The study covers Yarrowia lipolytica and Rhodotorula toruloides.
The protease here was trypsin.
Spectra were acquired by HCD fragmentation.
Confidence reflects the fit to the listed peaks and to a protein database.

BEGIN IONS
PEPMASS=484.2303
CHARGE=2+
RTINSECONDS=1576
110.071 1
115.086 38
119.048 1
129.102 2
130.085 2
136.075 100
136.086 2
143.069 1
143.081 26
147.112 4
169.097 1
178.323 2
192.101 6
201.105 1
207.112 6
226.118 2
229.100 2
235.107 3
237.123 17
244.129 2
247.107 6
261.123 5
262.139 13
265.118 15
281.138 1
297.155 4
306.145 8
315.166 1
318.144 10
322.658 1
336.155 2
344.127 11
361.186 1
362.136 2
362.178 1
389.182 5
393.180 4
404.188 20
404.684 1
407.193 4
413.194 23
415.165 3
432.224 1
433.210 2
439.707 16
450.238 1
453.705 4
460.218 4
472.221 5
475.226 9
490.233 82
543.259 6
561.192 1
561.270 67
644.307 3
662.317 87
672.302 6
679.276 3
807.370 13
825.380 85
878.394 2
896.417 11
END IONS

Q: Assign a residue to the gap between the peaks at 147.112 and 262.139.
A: Gap 115.027: aspartate (D), residue mass 115.027.

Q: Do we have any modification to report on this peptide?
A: No modifications to list.

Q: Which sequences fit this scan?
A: AAYTAPMDK
Est. probability: 0.99

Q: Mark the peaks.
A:
  136.075 immonium Y
  662.317 y6
  825.380 y7
  490.233 y4
  561.270 y5
  115.086 a2
  143.081 b2
  413.194 y7++
  404.188 y7-H2O++
  237.123 YT-CO internal
  439.707 y8-H2O++
  265.118 YT internal
  262.139 y2
  807.370 y7-H2O
  344.127 PMD internal
  896.417 y8
  318.144 AYT-H2O internal
  475.226 prec-H2O++
  306.145 b3
  207.112 AY-CO internal
  543.259 y5-H2O
  247.107 YT-H2O internal
  389.182 b4-H2O
  472.221 y4-H2O
  460.218 b5-H2O
  407.193 b4
  147.112 y1
  393.180 y3
  415.165 APMD internal
  235.107 AY internal
  644.307 y6-H2O
  244.129 y2-H2O
  129.102 y1-H2O
  336.155 AYT internal
  130.085 y1-NH3
  229.100 PM internal
  433.210 YTAP internal
  281.138 y5++
  201.105 PM-CO internal
  404.684 y7-NH3++
  169.097 AP internal
  322.658 y6-H2O++